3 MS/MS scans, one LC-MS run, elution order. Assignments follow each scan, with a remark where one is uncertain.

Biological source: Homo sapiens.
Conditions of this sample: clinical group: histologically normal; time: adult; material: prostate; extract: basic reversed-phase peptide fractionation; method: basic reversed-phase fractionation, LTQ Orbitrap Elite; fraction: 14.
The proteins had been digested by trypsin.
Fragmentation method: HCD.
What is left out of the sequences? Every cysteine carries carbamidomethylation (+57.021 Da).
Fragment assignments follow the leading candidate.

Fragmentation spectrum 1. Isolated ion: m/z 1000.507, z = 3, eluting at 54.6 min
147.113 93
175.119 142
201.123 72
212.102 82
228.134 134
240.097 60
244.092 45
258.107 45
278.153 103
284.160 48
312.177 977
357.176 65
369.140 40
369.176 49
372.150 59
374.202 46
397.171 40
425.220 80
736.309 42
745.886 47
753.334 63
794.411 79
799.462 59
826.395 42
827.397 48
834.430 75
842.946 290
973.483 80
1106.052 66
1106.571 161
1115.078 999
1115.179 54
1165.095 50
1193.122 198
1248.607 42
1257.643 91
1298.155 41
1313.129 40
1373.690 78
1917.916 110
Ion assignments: 175.119 -> y1 +R, 312.177 -> y2 +H, 745.886 -> y13^2, 842.946 -> y15^2 +PP, 1115.078 -> y20^2, 1193.122 -> y22^2 +GV, 1257.643 -> y23^2 +E, 228.134 -> b2 +LN, 357.176 -> b3 +E, 973.483 -> b18^2, 834.430 -> y15-NH3^2, 1106.571 -> y20-NH3^2, 753.334 -> b7-NH3, 212.102 -> int(NP), 240.097 -> int(EQ-H2O), 244.092 -> int(NE), 258.107 -> int(EQ), 284.160 -> int(VPS), 372.150 -> int(NEQ)
Leading candidate: LNEQEGVPSVFNPPPSRPLQVNTADHR at M+1
Confidence in the match: likely
Other possibilities: LNEQ[+0.9840]EGVPSVFNPPPSRPLQVNTADHR, unlikely
Protein's organism: Homo sapiens

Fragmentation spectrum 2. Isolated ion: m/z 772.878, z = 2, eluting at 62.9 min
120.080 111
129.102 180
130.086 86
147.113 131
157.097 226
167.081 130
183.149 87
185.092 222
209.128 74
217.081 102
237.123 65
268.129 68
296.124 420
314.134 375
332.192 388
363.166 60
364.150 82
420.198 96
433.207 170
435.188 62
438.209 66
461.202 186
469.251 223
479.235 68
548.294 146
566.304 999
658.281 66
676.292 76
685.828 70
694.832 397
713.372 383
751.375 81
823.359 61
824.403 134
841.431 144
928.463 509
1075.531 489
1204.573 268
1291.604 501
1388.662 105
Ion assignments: 147.113 -> y1 +K, 332.192 -> y3 +GQ, 469.251 -> y4 +H, 566.304 -> y5 +P, 713.372 -> y6 +F, 841.431 -> y7 +Q, 928.463 -> y8 +S, 1075.531 -> y9 +F, 1204.573 -> y10 +E, 1291.604 -> y11 +S, 1388.662 -> y12 +P, 694.832 -> y12^2, 157.097 -> b1 +[+43.0058]-L, 130.086 -> y1-NH3, 824.403 -> y7-NH3, 685.828 -> y12-H2O^2, 129.102 -> a1, 167.081 -> int(PS-H2O), 185.092 -> int(PS), 217.081 -> int(SE), 296.124 -> int(PSE-H2O), 314.134 -> int(PSE), 363.166 -> int(FSQ), 364.150 -> int(SEF), 420.198 -> int(PHGQ), 461.202 -> int(PSEF), 676.292 -> int(PSEFSQ), 120.080 -> imm F
Leading candidate: [+43.0058]-LPSEFSQFPHGQK
Confidence in the match: confident
Calculated mass: 1543.7419 Da; Intensity explained: 87%; Bonds covered: 11 of 12; Protein's organism: Homo sapiens; Residues the ladder does not order: G11-Q12

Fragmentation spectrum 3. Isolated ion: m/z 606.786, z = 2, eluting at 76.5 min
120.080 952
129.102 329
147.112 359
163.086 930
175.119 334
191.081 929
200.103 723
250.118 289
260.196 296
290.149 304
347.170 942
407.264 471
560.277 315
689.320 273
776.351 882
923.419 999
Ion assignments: 175.119 -> y1 +R, 347.170 -> y3 +GD, 560.277 -> y5 +VN, 689.320 -> y6 +E, 776.351 -> y7 +S, 191.081 -> b1 +[+43.0058]-F, 290.149 -> b2 +V, 923.419 -> b8, 163.086 -> a1, 120.080 -> imm F
Leading candidate: [+43.0058]-FVFSEVNGDR
Confidence in the match: confident
Calculated mass: 1211.5571 Da; Intensity explained: 74%; Bonds covered: 8 of 9; Protein's organism: Homo sapiens; Residues the ladder does not order: V6-N7